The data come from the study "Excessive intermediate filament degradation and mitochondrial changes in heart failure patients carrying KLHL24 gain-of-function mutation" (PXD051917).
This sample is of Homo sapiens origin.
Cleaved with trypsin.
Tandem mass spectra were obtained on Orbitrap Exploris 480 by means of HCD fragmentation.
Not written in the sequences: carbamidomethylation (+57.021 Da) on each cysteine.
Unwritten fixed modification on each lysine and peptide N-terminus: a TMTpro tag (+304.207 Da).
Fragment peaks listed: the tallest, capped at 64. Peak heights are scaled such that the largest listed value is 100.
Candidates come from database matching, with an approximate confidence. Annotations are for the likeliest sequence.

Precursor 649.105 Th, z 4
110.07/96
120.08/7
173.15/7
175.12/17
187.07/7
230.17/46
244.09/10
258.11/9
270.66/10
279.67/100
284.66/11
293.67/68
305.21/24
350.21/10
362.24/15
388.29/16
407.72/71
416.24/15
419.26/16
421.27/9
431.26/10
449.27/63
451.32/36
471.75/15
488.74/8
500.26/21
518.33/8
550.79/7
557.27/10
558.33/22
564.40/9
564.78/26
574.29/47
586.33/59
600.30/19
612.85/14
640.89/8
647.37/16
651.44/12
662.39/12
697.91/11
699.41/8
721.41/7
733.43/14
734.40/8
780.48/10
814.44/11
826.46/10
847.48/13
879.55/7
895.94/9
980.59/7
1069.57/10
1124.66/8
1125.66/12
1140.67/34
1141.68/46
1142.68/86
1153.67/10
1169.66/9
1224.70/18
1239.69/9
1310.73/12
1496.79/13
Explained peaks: {"y1 +R": 175.12, "y5": 574.29, "y7 +FK": 1153.67, "y8 +A": 1224.70, "y8++": 612.85, "y9++ +V": 662.39, "y10++ +A": 697.91, "y11++ +A": 733.43, "y13++ +GE": 826.46, "b1 +G": 362.24, "b2 +S": 449.27, "b3 +H": 586.33, "b3++": 293.67, "b4 +L": 699.41, "b4++": 350.21, "b5 +D": 814.44, "b5++": 407.72, "b6++ +Q": 471.75, "b7++ +G": 500.26, "b8++ +E": 564.78, "b9++ +A": 600.30, "y5-NH3": 557.27, "b2-H2O": 431.26, "b3-H2O++": 284.66, "a2": 421.27, "a3": 558.33, "internal-GE": 187.07, "internal-DQ": 244.09, "internal-GEA": 258.11, "imm(H)": 110.07, "imm(F)": 120.08, "intact tag": 305.21}
Peptide: GSHLDQGEAAVAFKPTSNR
Assignment confidence: firm, 99%
Molecular formula: C100[13C]14H183N29[15N]4O35 | Calculated monoisotopic mass: 2592.3905 Da | Share of listed intensity explained: 55% | Bonds covered: 14 of 18 | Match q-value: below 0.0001 | From protein: Epidermal growth factor receptor kinase substrate 8 (EPS8, Q12929) | Residues: 501-519 | Organism: Homo sapiens | Precursor neutral mass: 2592.391 Da | Residues whose order the peaks leave open: F13-K14, P15-N18